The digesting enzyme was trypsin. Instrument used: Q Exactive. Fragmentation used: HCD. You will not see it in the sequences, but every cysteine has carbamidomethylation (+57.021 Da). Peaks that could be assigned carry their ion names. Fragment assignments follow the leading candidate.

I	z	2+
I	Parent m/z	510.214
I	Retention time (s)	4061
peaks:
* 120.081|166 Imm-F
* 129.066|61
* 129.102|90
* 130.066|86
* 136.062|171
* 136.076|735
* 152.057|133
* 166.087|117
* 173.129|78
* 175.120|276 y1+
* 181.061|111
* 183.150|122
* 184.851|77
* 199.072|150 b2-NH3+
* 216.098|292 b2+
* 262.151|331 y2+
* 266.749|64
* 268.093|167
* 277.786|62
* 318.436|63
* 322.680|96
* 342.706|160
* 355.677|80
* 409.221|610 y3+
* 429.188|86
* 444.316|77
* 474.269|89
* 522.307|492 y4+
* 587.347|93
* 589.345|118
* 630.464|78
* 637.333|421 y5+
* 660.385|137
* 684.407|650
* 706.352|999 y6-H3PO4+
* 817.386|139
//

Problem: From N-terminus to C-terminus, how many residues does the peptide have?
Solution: The peptide has 8 residues.

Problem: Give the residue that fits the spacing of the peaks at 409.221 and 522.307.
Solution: The distance between the peaks is 113.086, which fits the residue mass of leucine or isoleucine (L/I), 113.084.

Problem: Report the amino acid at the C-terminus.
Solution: Arginine, written R.

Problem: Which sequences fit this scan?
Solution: SQS[+79.9663]DIFSR
P(correct): 99%